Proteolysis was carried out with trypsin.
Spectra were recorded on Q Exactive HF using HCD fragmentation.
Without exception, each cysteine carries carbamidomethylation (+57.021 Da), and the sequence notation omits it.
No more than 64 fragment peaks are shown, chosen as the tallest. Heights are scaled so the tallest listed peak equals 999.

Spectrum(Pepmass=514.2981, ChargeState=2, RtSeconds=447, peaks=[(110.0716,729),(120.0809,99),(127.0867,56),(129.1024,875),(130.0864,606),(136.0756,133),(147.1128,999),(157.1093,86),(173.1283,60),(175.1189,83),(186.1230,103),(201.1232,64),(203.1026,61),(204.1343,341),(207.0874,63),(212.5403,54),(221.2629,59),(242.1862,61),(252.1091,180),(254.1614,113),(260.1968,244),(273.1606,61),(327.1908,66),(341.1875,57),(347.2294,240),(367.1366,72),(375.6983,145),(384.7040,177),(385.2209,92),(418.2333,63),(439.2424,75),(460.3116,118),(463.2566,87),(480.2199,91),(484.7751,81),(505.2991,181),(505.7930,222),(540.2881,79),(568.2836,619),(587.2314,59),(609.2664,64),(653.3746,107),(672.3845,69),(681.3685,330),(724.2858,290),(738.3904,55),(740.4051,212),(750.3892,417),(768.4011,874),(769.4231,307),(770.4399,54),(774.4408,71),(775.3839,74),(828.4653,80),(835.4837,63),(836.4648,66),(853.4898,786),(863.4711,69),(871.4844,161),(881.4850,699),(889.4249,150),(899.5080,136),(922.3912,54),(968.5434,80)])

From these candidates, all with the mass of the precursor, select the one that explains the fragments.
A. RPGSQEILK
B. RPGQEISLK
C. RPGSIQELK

Answer: B

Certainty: 0.99
Fragment assignments: 129.1024 = y1-H2O; 130.0864 = y1-NH3; 147.1128 = y1; 173.1283 = internal IS-CO; 201.1232 = internal IS; 242.1862 = y2-H2O; 254.1614 = b2; 260.1968 = y2; 341.1875 = b6++; 347.2294 = y3; 375.6983 = b7-H2O++; 384.7040 = b7++; 439.2424 = b4; 460.3116 = y4; 540.2881 = a5; 568.2836 = b5; 653.3746 = a6; 681.3685 = b6; 740.4051 = a7; 750.3892 = b7-H2O; 768.4011 = b7; 774.4408 = y7; 853.4898 = a8; 863.4711 = b8-H2O; 871.4844 = y8; 881.4850 = b8